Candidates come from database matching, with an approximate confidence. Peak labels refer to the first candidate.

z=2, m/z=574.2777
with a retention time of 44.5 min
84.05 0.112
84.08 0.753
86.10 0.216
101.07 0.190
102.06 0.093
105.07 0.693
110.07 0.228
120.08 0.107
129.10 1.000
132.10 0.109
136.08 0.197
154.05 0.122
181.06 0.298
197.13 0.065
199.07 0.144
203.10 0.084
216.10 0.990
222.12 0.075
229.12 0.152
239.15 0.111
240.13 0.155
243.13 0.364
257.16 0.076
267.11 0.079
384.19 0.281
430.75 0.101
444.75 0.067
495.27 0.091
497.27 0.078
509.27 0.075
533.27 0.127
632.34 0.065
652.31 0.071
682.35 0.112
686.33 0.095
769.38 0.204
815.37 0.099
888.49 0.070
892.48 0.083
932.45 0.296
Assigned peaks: y3 = 384.19, y4 = 497.27, y6 = 682.35, y7 = 769.38, y8 = 932.45, b2 = 216.10, y2-H2O = 229.12, b2-NH3 = 199.07, imm E-H2O = 84.05, imm L/I = 86.10, imm Q = 101.07, imm E = 102.06, imm H = 110.07, imm Y = 136.08
Likeliest peptide: SQYSGQLHEV
Conf.: very high, 99%
Modifications: none
Chemical formula: C49H74N14O18
Precursor mass error: +9.0 ppm
Explained intensity: 40%
Bond coverage: 5 of 9
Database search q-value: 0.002
Protein match: Oxysterol-binding protein-related protein 10 (OSBPL10, Q9BXB5)
Taxon: Homo sapiens

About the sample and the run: Taxonomy: Homo sapiens. Experimental condition: strain: HAP1; material: cultured cells; extract: HLA class I immunopeptides (W6/32 immunoprecipitation). Enzyme: none (no digestion step). Run on Q Exactive HF, fragmented with HCD.